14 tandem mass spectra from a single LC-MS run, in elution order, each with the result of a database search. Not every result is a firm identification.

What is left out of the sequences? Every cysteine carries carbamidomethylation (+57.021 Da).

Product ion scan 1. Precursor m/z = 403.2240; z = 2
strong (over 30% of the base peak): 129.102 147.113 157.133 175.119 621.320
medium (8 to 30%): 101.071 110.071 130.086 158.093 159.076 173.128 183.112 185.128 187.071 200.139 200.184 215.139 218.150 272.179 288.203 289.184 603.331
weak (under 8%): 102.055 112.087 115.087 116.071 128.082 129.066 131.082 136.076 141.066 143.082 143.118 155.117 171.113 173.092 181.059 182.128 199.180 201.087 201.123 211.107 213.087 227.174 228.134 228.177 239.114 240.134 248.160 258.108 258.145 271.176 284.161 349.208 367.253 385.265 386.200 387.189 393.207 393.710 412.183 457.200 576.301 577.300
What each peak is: {"a2": 157.133, "y6": 621.320, "y1": 147.113, "y1-H2O": 129.102, "y1-NH3": 130.086, "b2": 185.128, "imm Q": 101.071, "internal-IGS": 258.145, "internal-IGSQ": 386.200, "y3": 349.208, "y2": 248.160, "internal-IGS-H2O": 240.134}
Top hit: AIGSQTTK
Estimated probability: 95%
Elemental formula: C33H60N10O13
Precursor neutral mass: 804.433 Da
Peptide ends: one end was not made by the enzyme

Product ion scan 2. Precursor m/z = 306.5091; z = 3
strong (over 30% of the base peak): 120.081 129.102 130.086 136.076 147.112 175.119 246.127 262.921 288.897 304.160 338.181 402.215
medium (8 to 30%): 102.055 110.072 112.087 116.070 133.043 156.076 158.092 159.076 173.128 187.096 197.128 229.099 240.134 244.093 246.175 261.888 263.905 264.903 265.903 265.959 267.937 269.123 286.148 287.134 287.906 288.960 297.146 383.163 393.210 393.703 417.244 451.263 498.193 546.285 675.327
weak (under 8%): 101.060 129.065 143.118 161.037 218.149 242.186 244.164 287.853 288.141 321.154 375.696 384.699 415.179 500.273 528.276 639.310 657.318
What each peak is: {"y1": 175.119, "y2": 304.160, "y6^2": 402.215, "y5": 675.327, "y2-H2O": 286.148, "y6-NH3^2": 393.703, "y4": 546.285, "y3": 417.244, "imm E": 102.055, "y1-NH3": 158.092, "imm R-NH3": 112.087, "y2-NH3": 287.134, "y6-H2O^2": 393.210, "b4": 500.273, "b2": 242.186, "y4-H2O": 528.276, "y5-H2O": 657.318}
Top hit: LKEEIER as its M+1 isotope
Estimated probability: 95%
Elemental formula: C39H69N11O14
Precursor neutral mass: 916.505 Da (M+1 peak)

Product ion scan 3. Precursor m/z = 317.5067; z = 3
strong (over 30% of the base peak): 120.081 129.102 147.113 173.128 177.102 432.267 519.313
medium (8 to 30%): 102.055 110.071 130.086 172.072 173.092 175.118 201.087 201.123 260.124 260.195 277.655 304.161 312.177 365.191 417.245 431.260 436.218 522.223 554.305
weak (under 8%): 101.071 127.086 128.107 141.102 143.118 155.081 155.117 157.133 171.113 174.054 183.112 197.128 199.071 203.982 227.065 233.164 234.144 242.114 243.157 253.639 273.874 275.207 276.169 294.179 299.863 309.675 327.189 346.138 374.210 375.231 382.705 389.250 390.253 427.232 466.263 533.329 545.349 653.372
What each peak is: {"y1": 175.118, "imm H": 110.071, "y4^2": 277.655, "y3": 417.245, "y2": 304.161, "y4": 554.305, "imm E": 102.055, "y5^2": 327.189, "y7^2": 427.232, "y6-H2O^2": 382.705, "a2": 141.102, "y5": 653.372}
Top hit: PAEVHLER
Estimated probability: 90%
Elemental formula: C41H67N13O13
Precursor neutral mass: 949.498 Da

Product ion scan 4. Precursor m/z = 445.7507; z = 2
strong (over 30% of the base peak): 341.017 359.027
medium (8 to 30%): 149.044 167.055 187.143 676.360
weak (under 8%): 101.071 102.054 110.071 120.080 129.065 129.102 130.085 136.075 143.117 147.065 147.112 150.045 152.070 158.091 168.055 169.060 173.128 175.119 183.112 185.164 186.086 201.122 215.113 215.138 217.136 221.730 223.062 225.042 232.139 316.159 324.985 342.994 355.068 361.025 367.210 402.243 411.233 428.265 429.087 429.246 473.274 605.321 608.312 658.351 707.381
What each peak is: {"a2": 187.143, "y6": 676.360, "y1": 175.119, "b2": 215.138, "y5": 605.321, "y1-NH3": 158.091, "imm E": 102.054, "y6-H2O": 658.351}
Top hit: TLATETVR
Estimated probability: 50%
Precursor neutral mass: 889.487 Da

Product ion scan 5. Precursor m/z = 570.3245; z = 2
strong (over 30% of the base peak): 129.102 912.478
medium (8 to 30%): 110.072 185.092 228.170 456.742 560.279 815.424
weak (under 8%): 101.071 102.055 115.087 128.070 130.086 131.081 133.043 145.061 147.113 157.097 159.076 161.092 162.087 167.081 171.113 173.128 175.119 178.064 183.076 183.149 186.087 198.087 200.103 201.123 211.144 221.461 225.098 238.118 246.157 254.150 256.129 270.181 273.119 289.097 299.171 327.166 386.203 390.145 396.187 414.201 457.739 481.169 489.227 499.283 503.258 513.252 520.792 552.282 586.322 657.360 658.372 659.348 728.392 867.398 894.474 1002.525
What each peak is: {"y1-H2O": 129.102, "y10": 912.478, "y10^2": 456.742, "b2": 228.170, "y9": 815.424, "internal-PSAA": 327.166, "internal-PSA": 256.129, "y1": 147.113, "y8": 728.392, "y11^2": 520.792, "y6": 586.322, "internal-PSA-H2O": 238.118, "y7": 657.360, "internal-PSAAS": 414.201, "y1-NH3": 130.086, "y10-H2O": 894.474, "y4": 386.203, "b2-NH3": 211.144, "y5": 499.283, "y2-NH3": 201.123}
Top hit: VKPSAASID(-h2o)AAK
Estimated probability: 80%
Precursor neutral mass: 1138.634 Da

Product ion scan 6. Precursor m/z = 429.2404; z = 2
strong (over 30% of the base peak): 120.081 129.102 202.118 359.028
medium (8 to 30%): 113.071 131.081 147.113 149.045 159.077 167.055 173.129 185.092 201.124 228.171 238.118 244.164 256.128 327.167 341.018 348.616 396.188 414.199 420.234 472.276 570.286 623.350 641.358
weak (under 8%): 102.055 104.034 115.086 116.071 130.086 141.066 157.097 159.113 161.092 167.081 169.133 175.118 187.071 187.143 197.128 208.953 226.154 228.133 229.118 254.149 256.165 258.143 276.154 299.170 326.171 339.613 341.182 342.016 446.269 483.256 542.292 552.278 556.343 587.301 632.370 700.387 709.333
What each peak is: {"y1-H2O": 129.102, "y4": 472.276, "y1": 147.113, "b4-NH3^2": 185.092, "precursor-H2O^2": 420.234, "y1-NH3": 130.086, "y2": 276.154, "y6-NH3^2": 299.170, "y2-H2O": 258.143, "imm E": 102.055, "b5": 483.256}
Top hit: KDAAPVEK
Estimated probability: 70%
Precursor neutral mass: 856.466 Da

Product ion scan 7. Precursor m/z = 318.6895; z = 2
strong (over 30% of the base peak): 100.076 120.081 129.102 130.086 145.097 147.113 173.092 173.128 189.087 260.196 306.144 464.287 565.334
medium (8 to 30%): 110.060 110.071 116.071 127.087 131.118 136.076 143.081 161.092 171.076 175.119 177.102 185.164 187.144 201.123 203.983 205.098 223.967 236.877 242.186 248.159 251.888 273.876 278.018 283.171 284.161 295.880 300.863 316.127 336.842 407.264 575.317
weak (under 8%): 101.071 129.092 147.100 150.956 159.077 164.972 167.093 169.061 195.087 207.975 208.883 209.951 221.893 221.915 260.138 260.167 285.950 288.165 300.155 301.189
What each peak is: none
Top hit: unassigned
Precursor neutral mass: 635.364 Da

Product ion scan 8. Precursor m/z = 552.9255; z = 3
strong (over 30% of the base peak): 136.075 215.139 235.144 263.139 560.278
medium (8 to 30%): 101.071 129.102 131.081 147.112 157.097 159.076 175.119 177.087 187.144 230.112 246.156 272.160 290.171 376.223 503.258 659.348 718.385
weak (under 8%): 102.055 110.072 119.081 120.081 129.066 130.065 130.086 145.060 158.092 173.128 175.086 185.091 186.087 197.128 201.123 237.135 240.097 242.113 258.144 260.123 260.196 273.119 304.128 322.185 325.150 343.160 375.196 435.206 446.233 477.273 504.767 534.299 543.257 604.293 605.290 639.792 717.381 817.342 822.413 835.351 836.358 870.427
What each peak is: none
Top hit: none found
Precursor neutral mass: 1655.755 Da

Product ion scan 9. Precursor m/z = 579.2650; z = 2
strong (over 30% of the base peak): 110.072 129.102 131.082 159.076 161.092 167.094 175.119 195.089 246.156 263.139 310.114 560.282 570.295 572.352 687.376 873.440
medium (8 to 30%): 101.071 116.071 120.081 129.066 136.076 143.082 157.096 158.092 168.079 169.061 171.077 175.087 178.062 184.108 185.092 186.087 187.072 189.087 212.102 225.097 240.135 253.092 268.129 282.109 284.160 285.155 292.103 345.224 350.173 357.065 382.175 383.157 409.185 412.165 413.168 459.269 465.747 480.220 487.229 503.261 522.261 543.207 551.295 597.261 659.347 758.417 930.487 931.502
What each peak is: {"y2": 263.139, "imm H": 110.072, "imm F": 120.081, "b2": 212.102, "a2": 184.108, "y3": 350.173, "y4": 487.229, "b3-NH3": 282.109}
Top hit: NPSDSAVHSPF
Estimated probability: 55%
Precursor neutral mass: 1156.515 Da

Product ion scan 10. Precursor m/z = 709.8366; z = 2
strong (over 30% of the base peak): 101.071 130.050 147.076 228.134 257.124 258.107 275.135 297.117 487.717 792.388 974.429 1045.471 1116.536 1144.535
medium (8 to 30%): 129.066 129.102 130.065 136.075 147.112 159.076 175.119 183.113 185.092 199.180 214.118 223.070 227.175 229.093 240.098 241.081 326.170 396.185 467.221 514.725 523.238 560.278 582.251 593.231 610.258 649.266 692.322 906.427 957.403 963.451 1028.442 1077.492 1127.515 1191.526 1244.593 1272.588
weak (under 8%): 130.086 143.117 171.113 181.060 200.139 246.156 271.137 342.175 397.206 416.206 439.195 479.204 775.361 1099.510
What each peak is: {"y1": 147.076, "y2-H2O": 257.124, "y2-NH3": 258.107, "y7": 792.388, "y1-NH3": 130.050, "b12": 1144.535, "b3": 228.134, "y2": 275.135, "b10": 974.429, "a12": 1116.536, "b11": 1045.471, "a2": 101.071, "y9": 963.451, "y5": 582.251, "y10": 1077.492, "y11": 1191.526, "b13": 1272.588, "internal-VN": 214.118, "b12-NH3": 1127.515, "a13": 1244.593, "b2": 129.066, "b11-NH3": 1028.442, "b7-NH3": 610.258, "y8": 906.427, "b10-NH3": 957.403, "internal-NN": 229.093, "y7-NH3": 775.361, "internal-GVN": 271.137, "internal-AV-CO": 143.117, "internal-AV": 171.113, "b4": 342.175, "b5-NH3": 439.195, "a3": 200.139}
Top hit: AGVNNGNPLDAVQQ with a sodium ion in place of a proton (+21.982 Da); the site is not settled
Estimated probability: 90%
Precursor neutral mass: 1417.659 Da

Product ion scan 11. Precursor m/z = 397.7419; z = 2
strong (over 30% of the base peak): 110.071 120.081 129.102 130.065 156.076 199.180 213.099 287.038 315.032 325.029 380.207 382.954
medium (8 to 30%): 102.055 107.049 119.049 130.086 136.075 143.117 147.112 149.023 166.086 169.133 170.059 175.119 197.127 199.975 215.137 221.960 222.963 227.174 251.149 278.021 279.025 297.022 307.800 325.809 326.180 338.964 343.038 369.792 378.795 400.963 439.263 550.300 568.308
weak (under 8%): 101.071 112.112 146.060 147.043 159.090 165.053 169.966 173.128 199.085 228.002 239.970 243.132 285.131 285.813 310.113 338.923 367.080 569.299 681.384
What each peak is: {"a2": 199.180, "y1": 156.076, "imm H": 110.071, "y2": 213.099, "b2": 227.174, "y3": 326.180, "y4": 439.263, "y5": 568.308, "imm E": 102.055, "y5-H2O": 550.300, "y6": 681.384}
Top hit: LLELLGH
Estimated probability: 98%
Elemental formula: C37H63N9O10
Precursor neutral mass: 793.469 Da
Peptide ends: one end was not made by the enzyme

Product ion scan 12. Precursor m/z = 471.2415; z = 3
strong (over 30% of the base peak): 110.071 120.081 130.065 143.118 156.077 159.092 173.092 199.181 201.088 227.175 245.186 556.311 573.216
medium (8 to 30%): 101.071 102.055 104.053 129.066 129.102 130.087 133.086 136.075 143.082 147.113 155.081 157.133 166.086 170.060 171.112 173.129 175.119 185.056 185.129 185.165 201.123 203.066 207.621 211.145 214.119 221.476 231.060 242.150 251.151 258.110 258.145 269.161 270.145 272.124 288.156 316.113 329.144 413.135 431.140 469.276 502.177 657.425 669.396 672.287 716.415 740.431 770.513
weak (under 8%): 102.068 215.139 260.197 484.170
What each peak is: {"y1": 156.077, "imm H": 110.071, "y5": 556.311, "b6": 573.216, "y2": 269.161, "imm E": 102.055, "b2": 231.060, "b5": 502.177, "y4": 469.276, "a2": 203.066, "y6": 669.396, "b7": 672.287, "internal-LSS": 288.156, "internal-AAA": 214.119, "internal-AAV": 242.150, "y7": 740.431, "internal-DEA": 316.113, "internal-LSS-H2O": 270.145, "internal-EAA": 272.124, "b4-H2O": 413.135, "b4": 431.140, "y2-H2O": 251.151, "b5-H2O": 484.170}
Top hit: DDEAAAVALSSLIH
Estimated probability: 99%
Elemental formula: C60H98N16O23
Precursor neutral mass: 1410.703 Da
Peptide ends: one end was not made by the enzyme

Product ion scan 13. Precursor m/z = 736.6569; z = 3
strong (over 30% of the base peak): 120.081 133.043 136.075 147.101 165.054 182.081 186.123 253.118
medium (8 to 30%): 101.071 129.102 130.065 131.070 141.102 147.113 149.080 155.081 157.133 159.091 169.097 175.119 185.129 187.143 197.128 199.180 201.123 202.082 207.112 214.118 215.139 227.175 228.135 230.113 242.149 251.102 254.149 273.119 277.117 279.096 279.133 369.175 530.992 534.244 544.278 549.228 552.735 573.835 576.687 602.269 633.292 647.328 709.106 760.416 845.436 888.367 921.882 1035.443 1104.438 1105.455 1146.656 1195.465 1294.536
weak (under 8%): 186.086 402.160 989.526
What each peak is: {"y1": 182.081, "imm F": 120.081, "imm Y": 136.075, "y2": 253.118, "imm C(cam)": 133.043, "internal-SNA": 273.119, "b10": 1035.443, "b12": 1294.536, "b2": 197.128, "b9": 888.367, "b11": 1195.465, "b5": 544.278, "internal-ESNA": 402.160}
Top hit: VPAFEGDDGFCVFESNAIAY
Estimated probability: 90%
Elemental formula: C100H138N22O33S
Precursor neutral mass: 2206.949 Da
Peptide ends: one end was not made by the enzyme

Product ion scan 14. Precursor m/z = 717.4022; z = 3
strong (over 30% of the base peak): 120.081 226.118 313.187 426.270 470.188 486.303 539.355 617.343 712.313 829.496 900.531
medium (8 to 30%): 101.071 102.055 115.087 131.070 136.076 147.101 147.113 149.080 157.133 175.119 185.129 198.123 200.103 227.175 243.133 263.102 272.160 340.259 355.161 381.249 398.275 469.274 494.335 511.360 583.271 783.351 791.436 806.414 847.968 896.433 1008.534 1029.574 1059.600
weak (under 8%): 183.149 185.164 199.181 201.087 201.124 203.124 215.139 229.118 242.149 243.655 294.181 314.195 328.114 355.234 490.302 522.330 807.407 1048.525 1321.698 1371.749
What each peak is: {"y4": 486.303, "y5": 617.343, "b3": 313.187, "b4": 426.270, "b5": 539.355, "internal-PQED": 470.188, "internal-PQ": 226.118, "y8": 900.531, "internal-PQEDLE": 712.313, "y7": 829.496, "internal-PQE": 355.161, "y1": 175.119, "imm Q": 101.071, "internal-PQEDL": 583.271, "b2": 185.129, "y9": 1029.574, "internal-LL": 227.175, "imm E": 102.055, "a5": 511.360, "internal-AQ": 200.103, "a2": 157.133, "y4-NH3": 469.274, "a4": 398.275, "internal-PQ-CO": 198.123, "b9": 1008.534, "internal-LE": 243.133, "internal-QL": 242.149, "b12": 1321.698, "internal-QLL": 355.234, "b5-NH3": 522.330, "internal-LL-CO": 199.181, "internal-TL": 215.139, "y4^2": 243.655, "internal-DL-CO": 201.124, "internal-DL": 229.118, "internal-EA": 201.087}
Top hit: IAQLLPQEDLEALVMPTLR
Estimated probability: 99%
Elemental formula: C96H164N24O29S
Precursor neutral mass: 2149.185 Da
Peptide ends: one end was not made by the enzyme

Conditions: The analysed material came from Homo sapiens. Recorded for this sample: strain: SH-SY5Y; material: cells; genotype: TurboID-TDP43 C244A mutant; extract: streptavidin pull-down. Digested with trypsin. Instrument and fragmentation method: Q Exactive, HCD.